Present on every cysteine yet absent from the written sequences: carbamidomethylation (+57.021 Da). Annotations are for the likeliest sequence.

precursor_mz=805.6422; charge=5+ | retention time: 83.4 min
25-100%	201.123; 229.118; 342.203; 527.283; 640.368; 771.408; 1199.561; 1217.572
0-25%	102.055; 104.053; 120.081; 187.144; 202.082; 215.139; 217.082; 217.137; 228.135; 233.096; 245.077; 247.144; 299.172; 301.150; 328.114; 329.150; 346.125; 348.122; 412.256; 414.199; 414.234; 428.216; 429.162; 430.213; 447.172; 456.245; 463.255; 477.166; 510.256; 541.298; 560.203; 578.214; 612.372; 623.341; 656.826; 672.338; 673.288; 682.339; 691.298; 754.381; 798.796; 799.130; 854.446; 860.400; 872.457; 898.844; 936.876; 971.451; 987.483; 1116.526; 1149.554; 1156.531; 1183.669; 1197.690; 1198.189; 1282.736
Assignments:
imm. E 102.055
imm. M 104.053
internal TI-CO 187.144
a2+ 201.123
internal SN 202.082
internal TI 215.139
internal TD 217.082
internal LN 228.135
b2+ 229.118
internal MT 233.096
internal DE 245.077
internal LNA 299.172
internal SNV 301.150
internal TDE-H2O 328.114
b3+ 342.203
internal TDE 346.125
internal MTD 348.122
internal LNAL 412.256
internal ISNV 414.234
internal ELNA 428.216
internal NALM 430.213
internal TDET 447.172
b4+ 456.245
internal MTDE 477.166
b5-NH3+ 510.256
b5+ 527.283
a6+ 612.372
b6-NH3+ 623.341
b6+ 640.368
b7-NH3+ 754.381
b7+ 771.408
y21+++ 798.796
y21+++ M+1 799.130
b8-H2O+ 854.446
b8+ 872.457
y24+++ 898.844
b9+ 987.483
b10+ 1116.526
y21++ 1197.690
y21++ M+1 1198.189
b11-H2O+ 1199.561
b11+ 1217.572
Potential peptides: {"VELNALMTDETISNVPILILGNKIDRTDAISEEKLR": "fairly high, 90%"}
Error: +4.6 ppm; Protein: Small COPII coat GTPase SAR1A (SAR1A, Q9NR31); Location: 113-148; Organism: Homo sapiens; Order not shown by the fragments: V1-E2, S13-V15, P16-R36

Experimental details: The sample material stems from Homo sapiens. Sample conditions: clinical group: histologically normal; time: adult; material: CD8+ T cells; extract: basic reversed-phase peptide fractionation; method: basic reversed-phase fractionation, LTQ Orbitrap Velos; fraction: 23. The digestion used trypsin. Ion dissociation was performed by HCD.